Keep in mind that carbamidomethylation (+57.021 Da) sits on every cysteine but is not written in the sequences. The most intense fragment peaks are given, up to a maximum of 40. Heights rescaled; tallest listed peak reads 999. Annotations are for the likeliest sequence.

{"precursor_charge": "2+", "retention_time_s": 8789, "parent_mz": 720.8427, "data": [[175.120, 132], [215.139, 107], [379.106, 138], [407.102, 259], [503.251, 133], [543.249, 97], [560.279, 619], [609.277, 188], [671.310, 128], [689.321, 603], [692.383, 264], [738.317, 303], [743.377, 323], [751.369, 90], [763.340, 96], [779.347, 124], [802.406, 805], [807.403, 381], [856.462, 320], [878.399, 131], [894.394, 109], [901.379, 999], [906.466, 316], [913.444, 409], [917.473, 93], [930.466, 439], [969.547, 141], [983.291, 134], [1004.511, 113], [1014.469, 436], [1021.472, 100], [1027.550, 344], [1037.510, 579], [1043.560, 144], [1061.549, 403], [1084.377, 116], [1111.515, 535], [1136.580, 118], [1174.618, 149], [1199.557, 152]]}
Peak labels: 609.28 -> y5+; 738.32 -> y6+; 901.38 -> y7+; 1014.47 -> y8+; 1111.52 -> y9+; 215.14 -> a2+; 503.25 -> int. PLYE
Potential peptides:
#1 ELSPLYEMEMAK (high, 90%)
PTMs: none
Calculated mass: 1439.6676 Da
Intensity explained: 24%
Cleavages seen: 5 of 11
Organism: Toxoplasma gondii
Measured neutral mass: 1439.671 Da
Order taken from the database: E1-S3, M8-K12

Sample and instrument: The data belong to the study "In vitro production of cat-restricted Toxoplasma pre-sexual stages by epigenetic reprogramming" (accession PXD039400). Species listed for the study: Homo sapiens and Toxoplasma gondii RH. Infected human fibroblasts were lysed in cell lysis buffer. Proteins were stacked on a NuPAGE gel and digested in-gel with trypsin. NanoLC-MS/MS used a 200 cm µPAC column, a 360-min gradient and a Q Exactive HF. Sample conditions: strain: RH AP2XII-1 mAID / AP2XI-2 mAID; material: infected human foreskin fibroblast cells; genotype: AP2XII-1 and AP2XI-2 conditional double knockdown (auxin-inducible degron); treatment: indole-3-acetic acid (AP2 depletion); time: 48 h; medium: DMEM with 10% fetal bovine serum. The digesting enzyme was trypsin. MS used: Q Exactive HF.